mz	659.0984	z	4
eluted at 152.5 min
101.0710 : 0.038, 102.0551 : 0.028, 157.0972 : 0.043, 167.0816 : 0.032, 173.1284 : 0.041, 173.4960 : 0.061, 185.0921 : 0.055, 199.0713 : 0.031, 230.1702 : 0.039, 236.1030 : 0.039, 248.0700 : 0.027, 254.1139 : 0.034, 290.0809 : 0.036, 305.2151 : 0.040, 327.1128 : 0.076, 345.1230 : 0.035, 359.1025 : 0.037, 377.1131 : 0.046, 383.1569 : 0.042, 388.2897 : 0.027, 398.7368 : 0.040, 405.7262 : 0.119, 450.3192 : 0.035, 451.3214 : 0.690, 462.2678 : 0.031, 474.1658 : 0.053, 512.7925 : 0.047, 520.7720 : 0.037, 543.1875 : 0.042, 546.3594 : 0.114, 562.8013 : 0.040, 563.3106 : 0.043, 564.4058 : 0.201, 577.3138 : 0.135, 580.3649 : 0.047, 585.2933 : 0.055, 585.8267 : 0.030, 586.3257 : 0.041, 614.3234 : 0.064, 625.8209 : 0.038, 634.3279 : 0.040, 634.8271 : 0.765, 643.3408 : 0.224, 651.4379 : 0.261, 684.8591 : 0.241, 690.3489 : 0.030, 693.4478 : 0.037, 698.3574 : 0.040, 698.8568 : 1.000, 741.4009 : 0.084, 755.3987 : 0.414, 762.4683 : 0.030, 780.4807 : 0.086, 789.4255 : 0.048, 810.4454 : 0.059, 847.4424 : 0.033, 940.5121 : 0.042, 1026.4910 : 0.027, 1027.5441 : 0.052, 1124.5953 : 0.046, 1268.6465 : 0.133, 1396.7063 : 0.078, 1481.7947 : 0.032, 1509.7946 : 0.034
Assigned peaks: {"y_1 +K(+304.21)": 451.3214, "y_2 +L": 564.4058, "y_3 +S": 651.4379, "y_4 +E": 780.4807, "y_5 +C(+57.02)": 940.5121, "y_6 +S": 1027.5441, "y_7 +P": 1124.5953, "y_7 2+": 562.8013, "b_4": 810.4454, "b_4 2+": 405.7262, "b_5 2+ +L": 462.2678, "b_6 2+ +T": 512.7925, "b_7 2+ +E": 577.3138, "b_8 +D": 1268.6465, "b_8 2+": 634.8271, "b_9 +Q": 1396.7063, "b_9 2+": 698.8568, "b_10 +L": 1509.7946, "b_10 2+": 755.3987, "b_12 2+ +PS": 847.4424, "y_4-H2O": 762.4683, "b_8-H2O 2+": 625.8209, "b_9-NH3 2+": 690.3489, "b_15-H2O 2+": 1026.4910, "a_10": 1481.7947, "internal PS-CO": 157.0972, "internal PS-H2O": 167.0816, "internal PS": 185.0921, "internal SC(+57.02)": 248.0700, "internal C(+57.02)E": 290.0809, "internal PSC(+57.02)-H2O": 327.1128, "internal PSC(+57.02)": 345.1230, "internal SC(+57.02)E-H2O": 359.1025, "internal SC(+57.02)E": 377.1131, "internal PSC(+57.02)E": 474.1658, "immonium Q": 101.0710, "immonium E": 102.0551, "tag ion": 305.2151}
Leading candidate: (+304.21)-RYADLTEDQLPSC(+57.02)ESLK(+304.21)
Probability correct: 99%
Alternative assignments: none in contention
PTMs: a TMTpro tag on the N-terminus, carbamidomethylation on C13 and a TMTpro tag on K17 | Formula: C101[13C]14H187N25[15N]4O38S | Calculated mass: 2632.3664 Da | Precursor mass error: -0.7 ppm

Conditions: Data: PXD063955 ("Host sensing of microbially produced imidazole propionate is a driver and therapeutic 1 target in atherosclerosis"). Sample from Mus musculus. The proteins were cleaved with trypsin. Run on Orbitrap Fusion, fragmented with HCD.